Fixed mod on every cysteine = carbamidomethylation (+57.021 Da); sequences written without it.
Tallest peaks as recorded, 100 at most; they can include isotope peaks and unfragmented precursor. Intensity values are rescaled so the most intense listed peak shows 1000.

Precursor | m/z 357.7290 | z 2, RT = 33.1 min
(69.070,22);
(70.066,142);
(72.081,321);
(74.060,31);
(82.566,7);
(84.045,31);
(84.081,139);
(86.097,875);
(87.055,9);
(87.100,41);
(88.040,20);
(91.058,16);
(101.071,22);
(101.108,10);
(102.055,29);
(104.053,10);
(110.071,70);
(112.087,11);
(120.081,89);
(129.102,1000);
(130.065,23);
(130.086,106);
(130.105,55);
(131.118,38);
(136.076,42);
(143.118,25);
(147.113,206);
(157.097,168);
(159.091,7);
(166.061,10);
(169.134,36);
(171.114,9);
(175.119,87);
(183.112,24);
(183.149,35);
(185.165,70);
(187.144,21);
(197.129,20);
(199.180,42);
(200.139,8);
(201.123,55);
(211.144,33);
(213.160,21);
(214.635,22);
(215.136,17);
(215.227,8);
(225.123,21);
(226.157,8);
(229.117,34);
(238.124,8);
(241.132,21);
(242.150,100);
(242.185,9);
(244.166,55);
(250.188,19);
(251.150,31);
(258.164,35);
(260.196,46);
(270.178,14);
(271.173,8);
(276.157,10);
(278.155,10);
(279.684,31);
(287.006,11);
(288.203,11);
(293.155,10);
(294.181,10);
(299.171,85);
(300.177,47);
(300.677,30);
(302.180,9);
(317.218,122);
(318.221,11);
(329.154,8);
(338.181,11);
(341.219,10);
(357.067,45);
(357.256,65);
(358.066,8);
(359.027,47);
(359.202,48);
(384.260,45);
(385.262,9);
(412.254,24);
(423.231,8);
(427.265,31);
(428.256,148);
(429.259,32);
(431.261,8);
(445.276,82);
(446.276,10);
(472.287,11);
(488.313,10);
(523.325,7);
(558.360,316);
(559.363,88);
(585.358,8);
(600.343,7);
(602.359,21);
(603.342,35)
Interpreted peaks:
| m/z | ion |
|---|---|
| 147.113 | y1 +K |
| 260.196 | y2 +I |
| 317.218 | y3 +G |
| 445.276 | y4 +Q |
| 558.360 | y5 +L |
| 279.684 | y5²⁺ |
| 157.097 | b2 +GV |
| 270.178 | b3 +L |
| 130.086 | y1-NH3 |
| 427.265 | y4-H2O |
| 271.173 | y5-NH3²⁺ |
| 129.102 | a2 |
| 242.185 | a3 |
| 143.118 | internal GI-CO |
| 171.114 | internal GI |
| 185.165 | internal VL-CO |
| 213.160 | internal VL |
| 242.150 | internal LQ |
| 299.171 | internal LQG |
| 341.219 | internal VLQ |
| 412.254 | internal LQGI |
| 72.081 | immonium V |
| 84.045 | immonium Q-NH3 |
| 84.081 | immonium K-NH3 |
| 86.097 | immonium L/I |
| 101.071 | immonium Q |
| 101.108 | immonium K |
| 87.100 | immonium L/I+i |
| 130.105 | a2+i |
| 318.221 | y3+i |
| 446.276 | y4+i |
| 559.363 | y5+i |
Best hit: GVLQGIK - confident
Elemental formula: C32H59N9O9; Intensity explained: 68%; Cleavages seen: 5 of 6; Source protein: Uridine 5'-monophosphate synthase (100123466, A0A7M7GGZ4); Protein's organism: Nasonia vitripennis; Measured neutral mass: 713.443 Da; Order not shown by the fragments: G1-V2

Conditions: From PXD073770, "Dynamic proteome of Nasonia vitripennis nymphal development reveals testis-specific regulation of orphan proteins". Sample origin: Nasonia vitripennis. Enzyme: trypsin. The measurements were made on Q Exactive HF.